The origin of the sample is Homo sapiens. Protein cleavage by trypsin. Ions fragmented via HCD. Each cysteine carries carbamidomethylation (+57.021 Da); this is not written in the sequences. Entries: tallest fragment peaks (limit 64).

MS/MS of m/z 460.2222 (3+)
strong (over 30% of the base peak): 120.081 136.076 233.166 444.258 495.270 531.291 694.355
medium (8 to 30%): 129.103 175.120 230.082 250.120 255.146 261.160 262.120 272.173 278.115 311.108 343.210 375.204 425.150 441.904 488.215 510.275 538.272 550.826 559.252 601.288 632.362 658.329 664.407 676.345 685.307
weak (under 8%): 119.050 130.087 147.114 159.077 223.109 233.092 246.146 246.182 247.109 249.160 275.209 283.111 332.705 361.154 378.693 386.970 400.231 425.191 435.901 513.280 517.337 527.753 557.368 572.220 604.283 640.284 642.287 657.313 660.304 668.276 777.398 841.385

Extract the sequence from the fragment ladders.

Precursor neutral mass is 1377.645 Da (m/z 460.2222, charge state 3+).

y-ion series, C-terminus onward, starting at 19.018 (water plus a proton):
y1 175.120: +156.102 = R
y2 272.173: +97.053 = P
y3 343.210: +71.037 = A
y4 444.258: +101.048 = T
y5 531.291: +87.033 = S
y6 694.355: +163.064 = Y
y7 841.385: +147.030 = M(+15.99)
Going from the last y ion to the whole peptide (MH+): 537.27 = a stretch of undetermined residues

b series (read from the N-terminus; start 1.007, a proton):
b2 261.160: +260.153 = a gap that could be F + L/I
b3 375.204: +114.044 = N
b4 538.272: +163.068 = Y
b5 685.307: +147.035 = M(+15.99)

That gives [260.153 Da]NYM[Oxidation]YSTAPR; these steps do not settle the rest.

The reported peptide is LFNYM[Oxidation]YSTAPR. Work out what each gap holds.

260.153: LF, 260.152 by calculation
Peptide mass: 1377.639 Da (calculated).

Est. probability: 0.99
Assignments: 175.120 (y1), 272.173 (y2), 343.210 (y3), 444.258 (y4), 531.291 (y5), 694.355 (y6), 841.385 (y7), 261.160 (b2), 375.204 (b3), 538.272 (b4), 685.307 (b5), 255.146 (y2-NH3), 513.280 (y5-H2O), 676.345 (y6-H2O), 668.276 (b5-NH3), 233.166 (a2), 510.275 (a4), 657.313 (a5), 250.120 (internal NY-CO), 262.120 (internal FN), 278.115 (internal NY), 283.111 (internal YM[Oxidation]-CO), 311.108 (internal YM[Oxidation]), 425.150 (internal NYM[Oxidation]), 572.220 (internal FNYM[Oxidation]), 120.081 (Imm-F), 136.076 (Imm-Y)